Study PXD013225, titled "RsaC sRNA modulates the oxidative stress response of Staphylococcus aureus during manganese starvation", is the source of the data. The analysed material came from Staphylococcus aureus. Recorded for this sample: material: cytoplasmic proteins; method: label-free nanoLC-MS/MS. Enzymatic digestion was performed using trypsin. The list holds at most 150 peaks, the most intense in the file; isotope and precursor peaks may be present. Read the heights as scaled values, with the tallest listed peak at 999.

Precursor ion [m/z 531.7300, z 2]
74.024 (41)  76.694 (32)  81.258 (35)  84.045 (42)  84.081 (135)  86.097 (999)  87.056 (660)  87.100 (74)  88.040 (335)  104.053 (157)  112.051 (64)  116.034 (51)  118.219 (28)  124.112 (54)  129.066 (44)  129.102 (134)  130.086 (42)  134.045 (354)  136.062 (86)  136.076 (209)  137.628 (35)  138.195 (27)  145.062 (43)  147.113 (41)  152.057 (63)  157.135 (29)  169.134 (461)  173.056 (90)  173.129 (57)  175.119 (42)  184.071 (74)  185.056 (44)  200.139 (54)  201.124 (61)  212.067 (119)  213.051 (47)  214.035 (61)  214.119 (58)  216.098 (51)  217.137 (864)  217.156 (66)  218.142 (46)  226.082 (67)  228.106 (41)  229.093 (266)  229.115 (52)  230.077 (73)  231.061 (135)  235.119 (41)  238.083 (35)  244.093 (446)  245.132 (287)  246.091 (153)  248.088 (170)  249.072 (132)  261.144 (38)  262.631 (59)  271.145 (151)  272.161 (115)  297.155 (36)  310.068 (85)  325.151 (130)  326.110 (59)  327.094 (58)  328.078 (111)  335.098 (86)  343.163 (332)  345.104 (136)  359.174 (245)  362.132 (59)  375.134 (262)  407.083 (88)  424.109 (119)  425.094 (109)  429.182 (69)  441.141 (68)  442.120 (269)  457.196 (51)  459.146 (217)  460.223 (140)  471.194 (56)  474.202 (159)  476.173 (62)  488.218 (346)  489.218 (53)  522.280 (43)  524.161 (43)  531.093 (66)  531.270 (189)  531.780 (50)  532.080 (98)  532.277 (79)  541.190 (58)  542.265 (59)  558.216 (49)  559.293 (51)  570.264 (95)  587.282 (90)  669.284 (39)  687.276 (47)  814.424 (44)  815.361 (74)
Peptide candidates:
1. IMNEVNNND (confidence 99%)
Molecular formula: C41H67N13O18S; Theoretical neutral mass: 1061.4448 Da; Error: +0.6 ppm; Intensity explained: 53%; Bonds covered: 7 of 8; Taxon: Staphylococcus aureus; Observed mass: 1061.445 Da; Order not shown by the fragments: I1-M2
Explained peaks: 84.045 (Imm-E-H2O), 86.097 (Imm-L/I), 87.056 (Imm-N), 87.100 (Imm-L/I isotope), 88.040 (Imm-D), 104.053 (Imm-M), 116.034 (y(1)-H2O), 134.045 (y(1)), 217.137 (a(2)), 218.142 (a(2) isotope), 230.077 (y(2)-H2O), 231.061 (y(2)-NH3), 245.132 (b(2)), 248.088 (y(2)), 325.151 (int NEV-H2O), 343.163 (int NEV), 345.104 (y(3)-NH3), 359.174 (b(3)), 362.132 (y(3)), 375.134 (int MNE), 459.146 (y(4)-NH3), 460.223 (a(4)), 471.194 (b(4)-NH3), 474.202 (int MNEV), 476.173 (y(4)), 488.218 (b(4)), 489.218 (b(4) isotope), 558.216 (y(5)-NH3), 559.293 (a(5)), 570.264 (b(5)-NH3), 587.282 (b(5)), 815.361 (b(7))